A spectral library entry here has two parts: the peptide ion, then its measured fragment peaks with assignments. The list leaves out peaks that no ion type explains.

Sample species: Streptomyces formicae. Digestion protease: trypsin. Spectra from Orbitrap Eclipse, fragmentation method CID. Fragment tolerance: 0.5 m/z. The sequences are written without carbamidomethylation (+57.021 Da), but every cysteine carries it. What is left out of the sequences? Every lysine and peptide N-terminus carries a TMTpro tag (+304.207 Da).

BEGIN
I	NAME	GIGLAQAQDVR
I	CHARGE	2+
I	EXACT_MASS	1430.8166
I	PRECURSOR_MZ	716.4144
mz	Int.	ion
274.15	0.36	y2
475.31	0.07	b2
532.44	0.05	b3
588.39	0.05	y5
645.34	0.13	b4
698.42	0.22	b5-H2O
707.21	0.11	prec-H2O²⁺
844.43	0.08	b6
915.52	0.05	b7
957.59	0.17	y9
958.57	0.04	y9 iso1
1043.58	0.06	b8
1070.55	0.07	y10
1158.61	1.00	b9
1159.59	0.13	b9 iso1
1257.67	0.10	b10
END
Estimated confidence: firm

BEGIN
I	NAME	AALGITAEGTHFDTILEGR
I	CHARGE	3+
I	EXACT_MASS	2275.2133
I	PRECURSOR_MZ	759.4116
mz	Int.	ion
544.29	0.35	y9²⁺
617.38	0.45	b4
623.26	0.28	y11²⁺
663.85	0.33	b11²⁺
688.37	0.59	y6
689.43	0.27	y6 iso1
730.46	0.41	b5
794.87	0.27	b13²⁺
803.46	0.55	y7 or a6
831.54	0.27	b6
902.45	0.32	b7 or b15²⁺
950.46	1.00	y8
1023.50	0.84	b17²⁺
1031.56	0.43	b8
1032.57	0.28	b8 iso1
1087.52	0.40	y9
1088.59	0.56	b9
1189.66	0.38	b10
1190.61	0.27	b10 iso1
END
Estimated confidence: firm